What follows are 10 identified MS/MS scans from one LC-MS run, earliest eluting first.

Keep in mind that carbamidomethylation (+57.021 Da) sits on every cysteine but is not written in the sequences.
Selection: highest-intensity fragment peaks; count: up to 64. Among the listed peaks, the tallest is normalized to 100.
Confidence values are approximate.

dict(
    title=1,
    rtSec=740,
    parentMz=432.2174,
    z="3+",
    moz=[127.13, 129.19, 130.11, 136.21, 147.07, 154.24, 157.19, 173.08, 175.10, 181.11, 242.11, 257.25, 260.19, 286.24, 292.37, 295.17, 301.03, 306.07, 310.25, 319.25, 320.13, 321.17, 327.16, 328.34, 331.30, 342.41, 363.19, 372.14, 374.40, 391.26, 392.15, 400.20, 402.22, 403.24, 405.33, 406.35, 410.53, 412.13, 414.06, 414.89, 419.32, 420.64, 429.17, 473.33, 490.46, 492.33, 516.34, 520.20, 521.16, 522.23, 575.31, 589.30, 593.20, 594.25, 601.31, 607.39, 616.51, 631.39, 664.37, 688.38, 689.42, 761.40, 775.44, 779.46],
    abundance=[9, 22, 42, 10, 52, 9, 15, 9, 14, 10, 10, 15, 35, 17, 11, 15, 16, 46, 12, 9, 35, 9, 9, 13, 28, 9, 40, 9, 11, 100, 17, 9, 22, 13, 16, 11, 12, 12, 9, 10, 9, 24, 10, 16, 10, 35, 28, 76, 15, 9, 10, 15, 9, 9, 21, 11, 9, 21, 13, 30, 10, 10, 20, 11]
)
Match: RYAESGDNAALK - near certain, 99%
Intensity explained: 52%; Protein: DUF305 domain-containing protein (BK022_13360, A0A1S1P4R1)
Ions assigned: y1-NH3 at 130.11, imm. Y at 136.21, y1 at 147.07, y2 at 260.19, b2 at 320.13, y3 at 331.30, a3 at 363.19, b3 at 391.26, b3 13C at 392.15, y4 at 402.22, y5 at 516.34, b4 at 520.20, b4 13C at 521.16, b5-H2O at 589.30, b5 at 607.39, y6 at 631.39, b6 at 664.37, y7 at 688.38, y7 13C at 689.42, y8 at 775.44

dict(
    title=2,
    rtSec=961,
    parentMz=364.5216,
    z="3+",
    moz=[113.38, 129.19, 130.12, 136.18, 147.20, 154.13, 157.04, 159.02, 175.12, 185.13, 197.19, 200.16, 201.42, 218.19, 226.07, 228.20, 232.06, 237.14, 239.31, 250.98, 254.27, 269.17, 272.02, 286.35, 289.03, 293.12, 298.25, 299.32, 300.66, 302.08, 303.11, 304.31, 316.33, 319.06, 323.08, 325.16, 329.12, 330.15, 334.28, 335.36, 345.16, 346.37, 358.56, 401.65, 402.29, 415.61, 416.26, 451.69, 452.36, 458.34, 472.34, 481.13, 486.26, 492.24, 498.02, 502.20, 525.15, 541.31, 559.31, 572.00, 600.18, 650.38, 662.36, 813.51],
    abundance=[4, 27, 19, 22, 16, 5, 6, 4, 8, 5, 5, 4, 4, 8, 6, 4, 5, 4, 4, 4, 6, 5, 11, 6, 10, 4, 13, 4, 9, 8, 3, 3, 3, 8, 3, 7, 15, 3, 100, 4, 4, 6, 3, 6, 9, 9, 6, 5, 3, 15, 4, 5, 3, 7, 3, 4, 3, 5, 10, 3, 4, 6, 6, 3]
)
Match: ERTDGMLAAK - near certain, 99%
Intensity explained: 17%
Ions assigned: y1-H2O at 129.19, y1 at 147.20, y2-H2O at 200.16, y2 at 218.19, b2-NH3 at 269.17, y4 at 402.29, b4 at 502.20, b5-H2O at 541.31, b5 at 559.31

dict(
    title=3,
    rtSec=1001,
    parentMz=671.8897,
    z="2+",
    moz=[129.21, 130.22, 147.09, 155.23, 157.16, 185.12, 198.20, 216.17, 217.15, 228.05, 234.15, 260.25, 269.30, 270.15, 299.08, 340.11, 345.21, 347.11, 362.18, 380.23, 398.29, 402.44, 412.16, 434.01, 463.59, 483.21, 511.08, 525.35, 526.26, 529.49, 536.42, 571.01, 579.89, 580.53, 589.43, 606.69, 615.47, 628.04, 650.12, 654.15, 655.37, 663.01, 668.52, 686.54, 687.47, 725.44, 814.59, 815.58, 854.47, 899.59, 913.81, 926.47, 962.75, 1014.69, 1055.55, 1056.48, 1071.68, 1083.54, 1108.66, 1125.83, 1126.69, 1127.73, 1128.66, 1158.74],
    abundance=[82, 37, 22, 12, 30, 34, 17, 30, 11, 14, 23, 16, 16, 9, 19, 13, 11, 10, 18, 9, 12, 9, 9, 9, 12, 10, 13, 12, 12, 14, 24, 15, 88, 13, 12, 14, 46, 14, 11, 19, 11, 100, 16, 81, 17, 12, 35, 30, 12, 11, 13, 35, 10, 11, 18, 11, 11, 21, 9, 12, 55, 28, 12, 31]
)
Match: IASGTVKPNQSIK - near certain, 99%
Intensity explained: 50%; Protein: Large ribosomal subunit assembly factor BipA (typA, A0A1S1P7R4)
Ions assigned: y1-H2O at 129.21, y1 at 147.09, a2 at 157.16, b2 at 185.12, y2 at 260.25, y3 at 347.11, b5-H2O at 412.16, b6 at 529.49, y10++ at 536.42, y11++ at 579.89, y5 at 589.43, y12++ at 615.47, parent-H2O++ at 663.01, y6 at 686.54, y6 13C at 687.47, y7 at 814.59, y8 at 913.81, y9 at 1014.69, y10 at 1071.68, b11 at 1083.54, y11 at 1158.74

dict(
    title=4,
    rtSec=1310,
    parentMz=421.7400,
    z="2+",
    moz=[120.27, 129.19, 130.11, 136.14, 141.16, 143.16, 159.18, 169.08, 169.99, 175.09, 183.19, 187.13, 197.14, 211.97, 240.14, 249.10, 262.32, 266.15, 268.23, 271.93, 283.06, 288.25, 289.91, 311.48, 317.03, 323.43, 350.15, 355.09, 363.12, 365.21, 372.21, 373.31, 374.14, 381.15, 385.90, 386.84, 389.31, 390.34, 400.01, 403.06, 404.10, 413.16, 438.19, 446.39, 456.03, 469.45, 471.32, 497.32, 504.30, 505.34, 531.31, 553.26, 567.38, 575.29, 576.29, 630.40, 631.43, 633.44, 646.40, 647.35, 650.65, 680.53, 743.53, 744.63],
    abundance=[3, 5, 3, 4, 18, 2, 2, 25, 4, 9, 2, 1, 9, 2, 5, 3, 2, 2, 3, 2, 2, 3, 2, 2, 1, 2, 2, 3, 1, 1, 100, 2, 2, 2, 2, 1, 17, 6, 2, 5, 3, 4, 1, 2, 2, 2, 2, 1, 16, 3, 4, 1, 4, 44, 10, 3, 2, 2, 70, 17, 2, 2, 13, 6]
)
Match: VPAADTIR - near certain, 99%
Intensity explained: 74%; Protein: Formate--tetrahydrofolate ligase (fhs, A9VZT0)
Ions assigned: a2 at 169.08, y1 at 175.09, b2 at 197.14, a3 at 240.14, b3 at 268.23, y2 at 288.25, y7++ or y3-NH3 at 372.21, y3 at 389.31, y3 13C at 390.34, y4 at 504.30, y4 13C at 505.34, y5 at 575.29, y5 13C at 576.29, y6 at 646.40, y6 13C at 647.35, y7 at 743.53, y7 13C at 744.63

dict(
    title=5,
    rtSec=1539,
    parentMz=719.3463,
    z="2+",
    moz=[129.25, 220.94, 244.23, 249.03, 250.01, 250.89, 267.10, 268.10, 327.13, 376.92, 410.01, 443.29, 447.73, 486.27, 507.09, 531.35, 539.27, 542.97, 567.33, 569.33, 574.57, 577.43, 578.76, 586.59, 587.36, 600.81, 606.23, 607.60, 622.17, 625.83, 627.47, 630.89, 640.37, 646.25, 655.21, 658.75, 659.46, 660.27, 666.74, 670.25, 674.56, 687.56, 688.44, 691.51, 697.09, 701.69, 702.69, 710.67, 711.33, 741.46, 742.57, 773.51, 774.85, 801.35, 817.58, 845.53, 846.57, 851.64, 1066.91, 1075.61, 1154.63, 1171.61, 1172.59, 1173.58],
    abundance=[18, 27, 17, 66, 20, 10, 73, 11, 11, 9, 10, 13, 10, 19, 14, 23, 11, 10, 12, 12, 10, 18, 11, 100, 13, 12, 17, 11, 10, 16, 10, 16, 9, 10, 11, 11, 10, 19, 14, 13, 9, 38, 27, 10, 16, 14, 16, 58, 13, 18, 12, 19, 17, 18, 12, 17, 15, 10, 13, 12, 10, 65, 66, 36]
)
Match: EHPGTAWQAPTSR - near certain, 98%
Intensity explained: 36%; Protein: Uncharacterized protein (BK022_03240, A0A1S1PB00)
Ions assigned: y2-H2O at 244.23, b2-H2O at 249.03, b2 at 267.10, y4-NH3 at 443.29, y5 at 531.35, y11++ at 586.59, y6 at 659.46, parent-H2O++ at 710.67, y7 at 845.53, b10 at 1075.61, y11-NH3 at 1154.63, y11 at 1171.61

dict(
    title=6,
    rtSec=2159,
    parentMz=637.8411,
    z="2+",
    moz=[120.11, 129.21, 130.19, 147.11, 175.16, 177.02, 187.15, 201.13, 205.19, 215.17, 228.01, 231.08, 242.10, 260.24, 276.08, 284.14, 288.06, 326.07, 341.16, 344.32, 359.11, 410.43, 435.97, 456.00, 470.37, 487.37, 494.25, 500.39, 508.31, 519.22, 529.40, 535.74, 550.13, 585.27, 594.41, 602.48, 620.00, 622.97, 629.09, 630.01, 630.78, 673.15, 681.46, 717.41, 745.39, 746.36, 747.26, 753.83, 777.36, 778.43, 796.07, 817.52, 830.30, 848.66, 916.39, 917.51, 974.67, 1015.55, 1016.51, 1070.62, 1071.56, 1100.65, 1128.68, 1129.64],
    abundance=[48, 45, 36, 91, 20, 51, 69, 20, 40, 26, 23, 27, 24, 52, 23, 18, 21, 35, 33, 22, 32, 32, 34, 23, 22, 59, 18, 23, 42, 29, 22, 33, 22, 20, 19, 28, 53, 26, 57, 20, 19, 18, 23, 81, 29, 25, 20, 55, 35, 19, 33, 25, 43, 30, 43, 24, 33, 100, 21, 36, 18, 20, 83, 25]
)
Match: GFAEERPEVLK - near certain, 99%
Intensity explained: 46%
Ions assigned: imm. F at 120.11, y1-H2O at 129.21, y1 at 147.11, a2 at 177.02, b2-H2O at 187.15, b2 at 205.19, y2 at 260.24, b3 at 276.08, y7++ at 435.97, y4-H2O at 470.37, y8++ at 500.39, b9++ at 508.31, y9++ at 535.74, y5 at 585.27, parent-H2O++ at 629.09, b8 at 916.39, b8 13C at 917.51, b9 at 1015.55, b9 13C at 1016.51, y9 at 1070.62, y9 13C at 1071.56, a10 at 1100.65, b10 at 1128.68, b10 13C at 1129.64

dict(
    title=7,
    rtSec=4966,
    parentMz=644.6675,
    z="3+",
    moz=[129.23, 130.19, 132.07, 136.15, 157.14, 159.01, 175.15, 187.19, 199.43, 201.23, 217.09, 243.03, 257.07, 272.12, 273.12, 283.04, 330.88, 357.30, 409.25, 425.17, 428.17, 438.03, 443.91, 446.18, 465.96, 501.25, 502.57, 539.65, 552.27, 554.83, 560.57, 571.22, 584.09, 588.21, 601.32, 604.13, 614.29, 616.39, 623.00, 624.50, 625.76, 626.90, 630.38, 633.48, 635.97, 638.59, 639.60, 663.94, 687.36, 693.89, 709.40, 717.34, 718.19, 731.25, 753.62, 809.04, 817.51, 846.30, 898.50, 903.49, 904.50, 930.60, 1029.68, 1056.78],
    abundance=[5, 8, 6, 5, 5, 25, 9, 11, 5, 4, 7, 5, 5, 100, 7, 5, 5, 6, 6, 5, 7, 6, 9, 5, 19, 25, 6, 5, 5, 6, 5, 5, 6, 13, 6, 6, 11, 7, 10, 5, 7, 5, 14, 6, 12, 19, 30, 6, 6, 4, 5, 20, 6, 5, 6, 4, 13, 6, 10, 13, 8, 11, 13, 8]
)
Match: IAKDLFEIVWSEGGDPR - near certain, 99%
Intensity explained: 48%; Protein: Aspartyl/glutamyl-tRNA(Asn/Gln) amidotransferase subunit B (gatB, A9VWZ8)
Ions assigned: imm. W at 159.01, y1 at 175.15, y2 at 272.12, b7++ at 409.25, b8++ at 465.96, y5 at 501.25, y11-NH3++ or y11-H2O++ at 614.29, y11++ at 623.00, y6 at 630.38, y7 at 717.34, y7 13C at 718.19, b7 at 817.51, y8 at 903.49, y8 13C at 904.50, b8 at 930.60, b9 at 1029.68

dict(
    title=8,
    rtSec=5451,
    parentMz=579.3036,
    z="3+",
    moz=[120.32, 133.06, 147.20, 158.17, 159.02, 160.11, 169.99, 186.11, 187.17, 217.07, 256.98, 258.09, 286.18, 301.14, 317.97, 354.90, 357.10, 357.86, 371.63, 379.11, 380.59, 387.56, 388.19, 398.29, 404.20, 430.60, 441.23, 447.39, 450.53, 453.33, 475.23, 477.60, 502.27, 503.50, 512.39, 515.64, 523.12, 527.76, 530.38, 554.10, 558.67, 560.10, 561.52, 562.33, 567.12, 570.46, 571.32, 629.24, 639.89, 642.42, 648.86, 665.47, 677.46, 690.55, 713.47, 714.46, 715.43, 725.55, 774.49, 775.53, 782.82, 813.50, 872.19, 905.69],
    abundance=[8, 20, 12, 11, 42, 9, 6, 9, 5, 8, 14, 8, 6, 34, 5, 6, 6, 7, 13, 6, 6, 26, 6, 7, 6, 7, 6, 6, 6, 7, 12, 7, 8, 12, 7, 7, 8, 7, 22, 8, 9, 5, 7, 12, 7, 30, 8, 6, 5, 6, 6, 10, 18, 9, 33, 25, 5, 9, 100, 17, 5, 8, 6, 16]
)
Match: NAAFALATAMPFGLNAR - near certain, 99%
Intensity explained: 32%
Ions assigned: a2 or y1-NH3 at 158.17, b2 at 186.11, b4 at 404.20, y8++ at 453.33, b5 at 475.23, y5-H2O at 512.39, y5 at 530.38, b6-H2O at 570.46, b7-NH3 at 642.42, y6 at 677.46, y7 at 774.49, y7 13C at 775.53, b9-H2O at 813.50

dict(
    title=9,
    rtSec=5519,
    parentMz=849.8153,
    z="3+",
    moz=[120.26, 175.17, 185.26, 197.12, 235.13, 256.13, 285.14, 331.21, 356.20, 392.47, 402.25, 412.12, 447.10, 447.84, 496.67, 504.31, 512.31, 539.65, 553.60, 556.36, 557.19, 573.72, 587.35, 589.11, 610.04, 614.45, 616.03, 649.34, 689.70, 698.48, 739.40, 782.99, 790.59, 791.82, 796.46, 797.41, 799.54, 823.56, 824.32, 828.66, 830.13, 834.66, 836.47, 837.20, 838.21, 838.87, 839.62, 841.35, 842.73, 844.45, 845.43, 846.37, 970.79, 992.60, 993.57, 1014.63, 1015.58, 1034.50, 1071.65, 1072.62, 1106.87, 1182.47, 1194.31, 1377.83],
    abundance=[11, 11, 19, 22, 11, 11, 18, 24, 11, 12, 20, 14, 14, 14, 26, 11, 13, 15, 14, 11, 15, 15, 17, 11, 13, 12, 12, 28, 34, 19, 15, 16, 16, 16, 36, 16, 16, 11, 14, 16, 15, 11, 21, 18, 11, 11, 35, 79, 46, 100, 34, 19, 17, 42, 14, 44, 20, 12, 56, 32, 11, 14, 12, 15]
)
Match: AIADAVRVPVIASGGVGGLDDLVAGVR - near certain, 99%
Intensity explained: 44%; Protein: Imidazole glycerol phosphate synthase subunit HisF (hisF, A9W5U0)
Ions assigned: y1 at 175.17, b2 at 185.26, b3 at 256.13, y3 at 331.21, y4 at 402.25, b11++ at 553.60, b12++ at 589.11, y6 at 614.45, b15++ at 689.70, b16++ at 739.40, b8 at 796.46, b8 13C at 797.41, y8 at 844.45, y8 13C at 845.43, b10 at 992.60, b10 13C at 993.57, y10 at 1014.63, y10 13C at 1015.58, y11 at 1071.65, y11 13C at 1072.62, y25++ at 1182.47, b15 at 1377.83

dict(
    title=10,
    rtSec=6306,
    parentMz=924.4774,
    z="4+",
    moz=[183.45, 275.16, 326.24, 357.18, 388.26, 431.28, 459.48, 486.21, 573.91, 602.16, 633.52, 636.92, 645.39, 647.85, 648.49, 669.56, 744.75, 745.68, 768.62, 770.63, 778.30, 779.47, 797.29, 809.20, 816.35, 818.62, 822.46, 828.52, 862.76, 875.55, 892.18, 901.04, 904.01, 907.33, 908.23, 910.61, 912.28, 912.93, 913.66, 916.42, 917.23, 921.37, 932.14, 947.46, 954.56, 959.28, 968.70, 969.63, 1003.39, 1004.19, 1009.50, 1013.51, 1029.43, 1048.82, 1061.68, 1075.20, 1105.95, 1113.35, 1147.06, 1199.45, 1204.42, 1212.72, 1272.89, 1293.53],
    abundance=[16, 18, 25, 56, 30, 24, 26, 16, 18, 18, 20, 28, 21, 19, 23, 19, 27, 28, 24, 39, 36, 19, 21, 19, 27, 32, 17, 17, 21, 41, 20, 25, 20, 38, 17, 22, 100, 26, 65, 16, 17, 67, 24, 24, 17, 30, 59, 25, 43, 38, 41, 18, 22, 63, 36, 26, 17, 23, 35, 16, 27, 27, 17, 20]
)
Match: VMEAVGAGIKEHAPDAFVICITNPLDAMVWALQK - near certain, 99%
Intensity explained: 27%; Protein: Malate dehydrogenase (mdh, A9W386)
Ions assigned: y2 at 275.16, y3 at 388.26, b4 at 431.28, y4 at 459.48, y5 at 645.39, b9 at 828.52, b17++ at 862.76, y7 at 875.55, b18++ at 912.28, b19++ at 968.70, y27+++ at 1013.51, b20++ at 1048.82, y9 at 1061.68, b23++ at 1212.72

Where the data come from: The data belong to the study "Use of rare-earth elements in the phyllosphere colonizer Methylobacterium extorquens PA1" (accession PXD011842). Sample source (organism): Methylorubrum extorquens PA1. Sample conditions: strain: PA1; material: bacterial cells; setting: in planta (Arabidopsis thaliana phyllosphere). Protein digestion was performed with trypsin. Fragmentation by HCD; spectra measured on Orbitrap Fusion. Fragment tolerance: 0.5 m/z.